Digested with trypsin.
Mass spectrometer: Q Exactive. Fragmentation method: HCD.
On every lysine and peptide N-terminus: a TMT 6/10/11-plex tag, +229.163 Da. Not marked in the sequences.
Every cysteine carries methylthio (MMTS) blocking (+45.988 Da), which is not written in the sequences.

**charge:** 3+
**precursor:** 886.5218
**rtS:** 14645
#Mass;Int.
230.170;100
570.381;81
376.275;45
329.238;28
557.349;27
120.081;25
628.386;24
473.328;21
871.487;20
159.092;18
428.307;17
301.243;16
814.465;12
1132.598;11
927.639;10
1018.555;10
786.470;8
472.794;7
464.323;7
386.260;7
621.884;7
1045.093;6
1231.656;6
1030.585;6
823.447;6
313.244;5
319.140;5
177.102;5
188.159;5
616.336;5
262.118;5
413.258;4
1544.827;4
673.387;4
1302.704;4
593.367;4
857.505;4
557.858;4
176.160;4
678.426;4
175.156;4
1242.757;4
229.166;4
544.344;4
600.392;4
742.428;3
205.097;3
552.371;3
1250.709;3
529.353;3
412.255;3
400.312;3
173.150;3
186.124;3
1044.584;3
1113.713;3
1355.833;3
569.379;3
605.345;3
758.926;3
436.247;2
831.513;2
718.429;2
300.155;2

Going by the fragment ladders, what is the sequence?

Taking the precursor at m/z 886.5218 with its charge of 3+, we get a neutral mass of 2656.544 Da.

Beginning at water plus a proton (19.018), read the y ions from the C-terminus:
y1 376.275: +357.257 = K(+229.16)
y2 473.328: +97.053 = P
y3 570.381: +97.053 = P
y4 927.639: +357.258 = K(+229.16)
y5 1113.713: +186.074 = W
y6 1242.757: +129.044 = E
y7 1355.833: +113.076 = L/I
Spacing between the final y ion and MH+: 1301.72 = a stretch that the mass alone does not identify

The b ions, taken from the N-terminus, build up from a proton (1.007):
b1 329.238: +328.231 = V with the terminal +229.16
b2 428.307: +99.069 = V
b3 557.349: +129.042 = E
b4 628.386: +71.037 = A
b5 814.465: +186.079 = W
b6 871.487: +57.022 = G
b7 1018.555: +147.068 = F
b8 1132.598: +114.043 = N
b9 1231.656: +99.058 = V
b10 1302.704: +71.048 = A
b12 1544.827: +242.123 = a gap that may be E + L/I (this step gives no order)

The spectrum is assigned to VVEAWGFNVALEWKPPK, calculated mass 2656.535 Da. Caveat: nothing in these steps tells L from I.

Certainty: 99%
Peaks accounted for:
- 120.081: immonium F
- 159.092: immonium W
- 177.102: internal GF-CO
- 205.097: internal GF
- 230.170: tag ion
- 262.118: internal FN
- 300.155: internal VEA
- 301.243: a1
- 319.140: internal GFN
- 329.238: b1
- 376.275: y1
- 400.312: a2
- 428.307: b2
- 464.323: y4(2+)
- 473.328: y2
- 529.353: a3
- 544.344: internal WK
- 552.371: y3-H2O
- 557.349: b3
- 570.381: y3
- 600.392: a4
- 621.884: y6(2+)
- 628.386: b4
- 673.387: internal EWK
- 678.426: y7(2+)
- 786.470: a5
- 814.465: b5
- 871.487: b6
- 927.639: y4
- 1018.555: b7
- 1044.584: b14(2+)
- 1045.093: b14(2+) isotope
- 1113.713: y5
- 1132.598: b8
- 1231.656: b9
- 1242.757: y6
- 1302.704: b10
- 1355.833: y7
- 1544.827: b12